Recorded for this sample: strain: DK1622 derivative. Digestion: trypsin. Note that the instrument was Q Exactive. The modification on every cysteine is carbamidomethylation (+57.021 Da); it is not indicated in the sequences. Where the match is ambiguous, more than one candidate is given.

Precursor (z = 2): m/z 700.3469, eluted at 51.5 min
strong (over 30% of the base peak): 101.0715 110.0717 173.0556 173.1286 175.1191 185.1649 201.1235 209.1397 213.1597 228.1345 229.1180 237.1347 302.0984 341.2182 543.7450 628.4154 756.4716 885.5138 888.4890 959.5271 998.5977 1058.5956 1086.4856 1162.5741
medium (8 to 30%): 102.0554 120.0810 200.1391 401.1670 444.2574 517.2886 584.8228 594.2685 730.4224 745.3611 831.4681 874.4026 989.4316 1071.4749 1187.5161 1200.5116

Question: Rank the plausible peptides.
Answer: VLTPDEWDATPR
Probability correct: 99%

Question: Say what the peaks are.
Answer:
213.1597 b2
185.1649 a2
1086.4856 y9
175.1191 y1
543.7450 y9^2
444.2574 y4
989.4316 y8
874.4026 y7
745.3611 y6
594.2685 y10^2
102.0554 immonium E
Further peaks fit a co-eluting peptide: LVQVAGTGSLGQIR [z=2] - b3 341.2182, y7 730.4224, y8 831.4681, y9 888.4890, y10 959.5271, y11 1058.5956